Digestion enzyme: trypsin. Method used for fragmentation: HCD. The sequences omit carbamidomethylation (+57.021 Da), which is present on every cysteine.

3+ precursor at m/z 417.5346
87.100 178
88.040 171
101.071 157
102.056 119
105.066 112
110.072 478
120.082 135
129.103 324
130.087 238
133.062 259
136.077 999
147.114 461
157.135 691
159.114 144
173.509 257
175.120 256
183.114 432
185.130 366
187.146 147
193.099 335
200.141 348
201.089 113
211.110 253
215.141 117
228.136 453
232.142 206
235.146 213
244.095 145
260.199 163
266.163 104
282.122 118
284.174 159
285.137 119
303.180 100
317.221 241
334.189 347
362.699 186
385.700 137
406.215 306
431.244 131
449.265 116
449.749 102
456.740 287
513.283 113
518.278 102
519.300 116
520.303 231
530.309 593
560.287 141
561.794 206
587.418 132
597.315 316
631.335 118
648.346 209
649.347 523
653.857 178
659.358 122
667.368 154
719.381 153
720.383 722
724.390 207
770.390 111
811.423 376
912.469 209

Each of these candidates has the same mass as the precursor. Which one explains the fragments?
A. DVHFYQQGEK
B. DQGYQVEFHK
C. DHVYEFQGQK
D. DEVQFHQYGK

It's B: DQGYQVEFHK.

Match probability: 0.99
Assigned peaks: a1 at 88.040, imm. Q at 101.071, imm. E at 102.056, imm. H at 110.072, imm. F at 120.082, y1-H2O at 129.103, y1-NH3 at 130.087, imm. Y at 136.077, y1 at 147.114, b2 at 244.095, y2-H2O at 266.163, y2 at 284.174, y6-NH3^2 at 385.700, y3 at 431.244, y4 at 560.287, y5 at 659.358, y6-NH3 at 770.390